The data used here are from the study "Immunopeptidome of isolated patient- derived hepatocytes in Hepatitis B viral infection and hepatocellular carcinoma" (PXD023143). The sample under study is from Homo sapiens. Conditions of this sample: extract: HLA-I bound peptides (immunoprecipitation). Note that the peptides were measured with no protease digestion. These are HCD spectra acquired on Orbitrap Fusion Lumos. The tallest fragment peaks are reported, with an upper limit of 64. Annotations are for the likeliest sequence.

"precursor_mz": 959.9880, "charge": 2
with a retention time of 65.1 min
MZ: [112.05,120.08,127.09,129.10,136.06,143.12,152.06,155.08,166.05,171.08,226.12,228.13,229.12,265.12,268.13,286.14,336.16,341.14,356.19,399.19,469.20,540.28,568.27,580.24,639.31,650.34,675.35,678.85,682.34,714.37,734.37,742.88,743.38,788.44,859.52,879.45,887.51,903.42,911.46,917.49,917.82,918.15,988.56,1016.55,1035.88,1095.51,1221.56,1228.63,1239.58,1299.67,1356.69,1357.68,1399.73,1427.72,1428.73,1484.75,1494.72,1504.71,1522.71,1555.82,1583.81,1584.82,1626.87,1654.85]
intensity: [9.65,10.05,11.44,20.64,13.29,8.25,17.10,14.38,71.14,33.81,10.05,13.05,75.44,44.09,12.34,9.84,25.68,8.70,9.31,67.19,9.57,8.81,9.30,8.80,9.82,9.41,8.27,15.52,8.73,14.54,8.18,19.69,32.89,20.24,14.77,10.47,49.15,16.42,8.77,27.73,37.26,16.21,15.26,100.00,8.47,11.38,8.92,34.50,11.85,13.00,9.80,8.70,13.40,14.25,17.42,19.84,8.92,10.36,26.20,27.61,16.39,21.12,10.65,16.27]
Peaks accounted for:
- 1016.55: b9
- 229.12: internal VE
- 166.05: y1
- 887.51: b8
- 265.12: y2
- 1228.63: b11
- 743.38: b15++ isotope
- 1555.82: a16
- 336.16: y3
- 1584.82: b16 isotope
- 788.44: b7
- 1484.75: b15
- 742.88: b15++
- 1428.73: b14 isotope
- 903.42: y10
- 1583.81: b16
- 1654.85: b17
- 678.85: b13++
- 988.56: a9
- 859.52: a8
- 714.37: b14++
- 1427.72: b14
- 1399.73: a14
- 228.13: internal AGV
- 1299.67: b12
- 1626.87: a17
- 120.08: immonium F
- 1356.69: b13
- 469.20: internal PDAGAG
- 650.34: b12++
- 341.14: internal PDAG
- 675.35: b6
Candidate sequences:
- FGSQRVLVEPDAGAGVAVM[Oxidation]: 99%
Modifications: oxidation on M19 | Monoisotopic mass: 1917.9618 Da | Matched intensity: 62% | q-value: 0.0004 | Protein: Enoyl-CoA delta isomerase 1, mitochondrial (ECI1, P42126) | Location: 42-60 | Organism: Homo sapiens